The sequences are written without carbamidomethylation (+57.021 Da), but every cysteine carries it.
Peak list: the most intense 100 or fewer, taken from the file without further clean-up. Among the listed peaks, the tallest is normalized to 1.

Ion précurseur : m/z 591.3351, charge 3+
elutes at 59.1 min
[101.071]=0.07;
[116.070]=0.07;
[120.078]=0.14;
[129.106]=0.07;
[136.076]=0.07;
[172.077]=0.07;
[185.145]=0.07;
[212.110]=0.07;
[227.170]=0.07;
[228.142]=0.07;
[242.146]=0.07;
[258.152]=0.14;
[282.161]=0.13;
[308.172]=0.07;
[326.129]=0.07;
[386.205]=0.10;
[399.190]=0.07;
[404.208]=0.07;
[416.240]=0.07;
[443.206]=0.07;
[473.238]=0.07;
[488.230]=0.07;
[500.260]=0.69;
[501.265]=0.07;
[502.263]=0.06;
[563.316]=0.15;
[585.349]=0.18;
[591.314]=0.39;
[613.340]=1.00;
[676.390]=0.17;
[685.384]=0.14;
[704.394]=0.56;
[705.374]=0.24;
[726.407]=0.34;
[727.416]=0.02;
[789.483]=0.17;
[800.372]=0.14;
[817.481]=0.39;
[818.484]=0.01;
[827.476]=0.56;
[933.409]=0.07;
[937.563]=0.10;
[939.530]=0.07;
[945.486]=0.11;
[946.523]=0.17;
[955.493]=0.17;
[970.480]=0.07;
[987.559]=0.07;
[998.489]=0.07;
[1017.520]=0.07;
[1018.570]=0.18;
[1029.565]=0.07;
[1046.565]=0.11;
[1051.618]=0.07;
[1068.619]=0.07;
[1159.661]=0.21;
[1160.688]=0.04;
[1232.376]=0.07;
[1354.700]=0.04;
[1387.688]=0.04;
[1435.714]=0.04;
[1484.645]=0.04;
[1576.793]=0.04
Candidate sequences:
#1 TRWFLLQTLINNPR (99%)
Modified residues: none
Neutral mass: 1770.983 Da
Order not fixed by the main ion series: T1-R2, W3-L5, N11-R14
What each peak is: {"101.071": "imm(Q)", "120.078": "imm(F)", "258.152": "b2", "416.240": "a3", "500.260": "y4", "501.265": "y4 M+1", "613.340": "y5", "685.384": "b11-NH3++", "704.394": "b5", "789.483": "a6", "817.481": "b6", "818.484": "b6 M+1", "827.476": "y7", "1029.565": "b8-NH3", "1046.565": "b8", "1068.619": "y9", "1159.661": "b9"}

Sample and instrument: Proteolysis: trypsin.